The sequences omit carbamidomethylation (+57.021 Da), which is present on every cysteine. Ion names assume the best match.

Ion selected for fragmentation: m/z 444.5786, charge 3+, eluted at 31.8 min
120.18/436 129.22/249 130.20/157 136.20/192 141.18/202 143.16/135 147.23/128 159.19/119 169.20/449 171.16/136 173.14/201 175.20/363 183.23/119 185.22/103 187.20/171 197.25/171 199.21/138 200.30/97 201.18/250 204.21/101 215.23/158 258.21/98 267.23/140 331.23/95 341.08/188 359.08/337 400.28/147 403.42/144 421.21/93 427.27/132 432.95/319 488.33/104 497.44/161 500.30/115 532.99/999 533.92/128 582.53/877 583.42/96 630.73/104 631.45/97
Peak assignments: imm. F at 120.18 | a2+ at 141.18 | imm. W at 159.19 | b2+ at 169.20 | y1+ at 175.20 | y2+ at 331.23 | y6++ at 432.95 | y7++ at 497.44 | y3-NH3+ at 500.30 | y8++ at 532.99 | y9++ at 582.53
Candidates, best first:
* APVAESFIWRR - 0.99
Modified residues: none
Precursor error: -0.5 ppm
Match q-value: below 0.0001
Order not fixed by the main ion series: A1-P2, S6-W9

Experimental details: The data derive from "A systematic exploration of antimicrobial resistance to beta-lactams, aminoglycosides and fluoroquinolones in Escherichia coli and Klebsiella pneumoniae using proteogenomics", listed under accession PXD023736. The sample was taken from Escherichia coli. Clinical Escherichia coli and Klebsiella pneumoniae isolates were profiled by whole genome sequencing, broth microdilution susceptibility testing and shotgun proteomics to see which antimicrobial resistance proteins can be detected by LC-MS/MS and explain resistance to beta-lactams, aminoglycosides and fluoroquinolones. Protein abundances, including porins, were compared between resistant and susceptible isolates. Recorded for this sample: material: cell pellet; medium: Mueller-Hinton II broth; time: overnight culture. The protease used was trypsin. These are HCD spectra acquired on Orbitrap Fusion Lumos. Low-resolution MS/MS; allow 0.5 m/z on fragment masses.